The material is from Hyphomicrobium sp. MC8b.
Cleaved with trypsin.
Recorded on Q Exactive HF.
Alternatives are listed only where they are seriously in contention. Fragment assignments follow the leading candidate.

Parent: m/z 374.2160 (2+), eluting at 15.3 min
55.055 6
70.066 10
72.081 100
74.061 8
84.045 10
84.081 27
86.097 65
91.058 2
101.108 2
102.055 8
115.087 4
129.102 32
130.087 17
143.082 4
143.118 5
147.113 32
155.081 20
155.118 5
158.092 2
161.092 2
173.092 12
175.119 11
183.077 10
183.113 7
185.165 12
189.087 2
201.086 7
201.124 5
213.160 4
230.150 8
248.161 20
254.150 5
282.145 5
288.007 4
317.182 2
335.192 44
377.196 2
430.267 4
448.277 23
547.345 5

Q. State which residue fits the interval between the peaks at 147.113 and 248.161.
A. For a gap of 101.048, the match is threonine (T), with residue mass 101.048.

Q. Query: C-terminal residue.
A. Lysine, written K.

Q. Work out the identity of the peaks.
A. 72.081 = Imm-V, 74.061 = Imm-T, 84.045 = Imm-E-H2O, 84.081 = Imm-K-NH3, 86.097 = Imm-L/I, 101.108 = Imm-K, 102.055 = a1, 129.102 = y1-H2O, 130.087 = y1-NH3, 147.113 = y1, 161.092 = int. ST-CO, 173.092 = a2, 183.077 = b2-H2O, 183.113 = int. LS-H2O, 185.165 = int. VL-CO, 189.087 = int. ST, 201.086 = b2, 201.124 = int. LS, 213.160 = int. VL, 230.150 = y2-H2O, 248.161 = y2, 282.145 = b3-H2O, 317.182 = y3-H2O, 335.192 = y3, 430.267 = y4-H2O, 448.277 = y4, 547.345 = y5

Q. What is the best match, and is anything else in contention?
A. EAVLSTK
Chance of being right: 0.99

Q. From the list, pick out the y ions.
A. y1, y2, y3, y4 and y5.